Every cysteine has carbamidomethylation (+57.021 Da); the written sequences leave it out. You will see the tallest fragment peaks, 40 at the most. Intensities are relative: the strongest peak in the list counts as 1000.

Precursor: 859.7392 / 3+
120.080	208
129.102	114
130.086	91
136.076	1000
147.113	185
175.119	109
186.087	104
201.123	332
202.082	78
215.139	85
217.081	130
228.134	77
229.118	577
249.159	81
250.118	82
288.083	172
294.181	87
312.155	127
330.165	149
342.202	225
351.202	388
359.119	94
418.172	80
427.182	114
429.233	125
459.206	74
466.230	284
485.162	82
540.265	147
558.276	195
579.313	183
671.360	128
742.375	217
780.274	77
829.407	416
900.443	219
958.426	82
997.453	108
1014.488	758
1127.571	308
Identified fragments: F immonium 120.08 | y1-H2O 129.10 | y1-NH3 130.09 | Y immonium 136.08 | y1 147.11 | int NA 186.09 | a2 201.12 | int SN 202.08 | int SE 217.08 | int IN 228.13 | b2 229.12 | int N[+0.9840]GD 288.08 | y2 294.18 | int ELS-H2O 312.16 | int ELS 330.17 | b3 342.20 | y3 351.20 | int N[+0.9840]GDA 359.12 | b4 429.23 | int ELSE 459.21 | y4 466.23 | b5-H2O 540.27 | b5 558.28 | y5 579.31 | b6 671.36 | y6 742.38 | y7 829.41 | y8 900.44 | b9 958.43 | y9-NH3 997.45 | y9 1014.49 | y10 1127.57
Proposed peptides:
* VELSEIN[+0.9840]GDAGSNYINASYIDGFK - 0.90
* VELSEINGDAGSN[+0.9840]YINASYIDGFK - 0.05
Formula: C113H169N27O42 | Calculated monoisotopic mass: 2576.1918 Da | Measured neutral mass: 2576.196 Da | Residues the ladder does not order: V1-E2, N7-D9, A10-Y14

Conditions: The sample was taken from Homo sapiens. The sample: clinical group: histologically normal; time: adult; material: B cells; extract: basic reversed-phase peptide fractionation; method: basic reversed-phase fractionation, LTQ Orbitrap Elite; fraction: 10. Enzyme used for proteolysis: trypsin. The data were collected using HCD fragmentation.